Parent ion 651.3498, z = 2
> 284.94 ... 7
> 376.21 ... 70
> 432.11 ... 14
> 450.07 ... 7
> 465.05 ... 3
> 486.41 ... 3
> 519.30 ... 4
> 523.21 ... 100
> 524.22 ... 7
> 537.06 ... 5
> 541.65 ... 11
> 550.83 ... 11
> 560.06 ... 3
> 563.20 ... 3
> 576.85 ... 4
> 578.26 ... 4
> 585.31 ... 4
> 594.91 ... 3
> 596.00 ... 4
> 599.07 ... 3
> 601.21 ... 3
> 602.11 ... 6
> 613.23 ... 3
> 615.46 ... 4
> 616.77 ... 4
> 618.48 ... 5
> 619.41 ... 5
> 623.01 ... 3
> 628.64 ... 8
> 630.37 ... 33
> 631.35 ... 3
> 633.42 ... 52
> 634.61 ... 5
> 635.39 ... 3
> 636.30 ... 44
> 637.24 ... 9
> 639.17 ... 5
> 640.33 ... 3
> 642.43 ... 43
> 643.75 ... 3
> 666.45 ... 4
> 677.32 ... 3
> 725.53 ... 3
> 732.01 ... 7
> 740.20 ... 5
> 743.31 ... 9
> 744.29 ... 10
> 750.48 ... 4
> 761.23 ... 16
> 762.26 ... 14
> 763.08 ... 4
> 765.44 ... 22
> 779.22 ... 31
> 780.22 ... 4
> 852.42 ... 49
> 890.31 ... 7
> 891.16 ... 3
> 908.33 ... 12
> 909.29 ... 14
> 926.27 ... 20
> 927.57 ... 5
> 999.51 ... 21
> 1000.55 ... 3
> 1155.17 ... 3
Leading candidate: NSTFSELFK(tmt)
Certainty: confident, 99%
Could also be: -
Calculated monoisotopic mass: 1300.6866 Da
Cleavages seen: 7 of 8
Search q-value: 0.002
Annotated peaks:
284.94,b3-H2O
376.21,y1
432.11,b4-H2O
450.07,b4
523.21,y2
524.22,y2 iso1
537.06,b5
541.65,y7-H2O(2+)
550.83,y7(2+)
636.30,y3
637.24,y3 iso1
642.43,precursor-H2O(2+)
761.23,b7-H2O
765.44,y4
779.22,b7
780.22,b7 iso1
852.42,y5
908.33,b8-H2O
909.29,b8-NH3
926.27,b8
999.51,y6
1000.55,y6 iso1

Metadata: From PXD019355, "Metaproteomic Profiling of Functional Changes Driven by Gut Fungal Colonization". The sample was sourced from Mus musculus. Experimental condition: material: jejunal tissue. Digestion of the proteins employed trypsin. Setup: Orbitrap Fusion Lumos, CID. Low-resolution MS/MS; allow 0.5 m/z on fragment masses.